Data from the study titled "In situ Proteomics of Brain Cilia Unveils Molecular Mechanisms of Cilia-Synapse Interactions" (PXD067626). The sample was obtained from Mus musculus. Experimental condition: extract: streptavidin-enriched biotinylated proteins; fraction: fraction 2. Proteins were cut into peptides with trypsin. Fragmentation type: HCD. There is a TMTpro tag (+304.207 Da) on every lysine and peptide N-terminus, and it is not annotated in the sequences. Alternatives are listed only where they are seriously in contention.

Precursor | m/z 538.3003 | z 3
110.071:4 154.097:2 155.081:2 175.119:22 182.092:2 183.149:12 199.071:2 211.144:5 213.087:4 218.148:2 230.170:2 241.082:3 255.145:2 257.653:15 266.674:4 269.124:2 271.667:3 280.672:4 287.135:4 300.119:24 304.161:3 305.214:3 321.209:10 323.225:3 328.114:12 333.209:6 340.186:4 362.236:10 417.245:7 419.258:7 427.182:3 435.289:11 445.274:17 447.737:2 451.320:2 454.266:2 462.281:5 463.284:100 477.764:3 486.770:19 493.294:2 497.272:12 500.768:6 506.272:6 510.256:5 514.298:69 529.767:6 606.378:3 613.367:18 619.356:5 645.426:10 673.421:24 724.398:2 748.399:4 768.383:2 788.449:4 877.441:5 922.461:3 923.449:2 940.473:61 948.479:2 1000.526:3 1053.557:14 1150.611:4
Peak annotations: y1 at 175.119 | y2 at 304.161 | y3 at 417.245 | y4 at 514.298 | y4(2+) at 257.653 | y5 at 613.367 | y8 at 940.473 | y9 at 1053.557 | y10 at 1150.611 | b1 at 362.236 | b2 at 463.284 | b4 at 673.421 | b5 at 788.449 | b7 at 1000.526 | y2-NH3 at 287.135 | y4-NH3 at 497.272 | y6-H2O at 724.398 | y8-H2O at 922.461 | y8-NH3 at 923.449 | b2-H2O at 445.274 | a2 at 435.289 | a4 at 645.426 | internal-PL-CO at 183.149 | internal-DT(-h2o) at 199.071 | internal-PL at 211.144 | internal-T(-h2o)E at 213.087 | internal-DT(-h2o)E at 328.114 | internal-PLE at 340.186 | internal-DT(-h2o)EV at 427.182 | tag ion at 305.214
Peptide call: GTPLDT(-h2o)EVPLER 0.45 or GTPLDTE(-h2o)VPLER 0.45 or other 0.10
Neutral mass: 1611.879 Da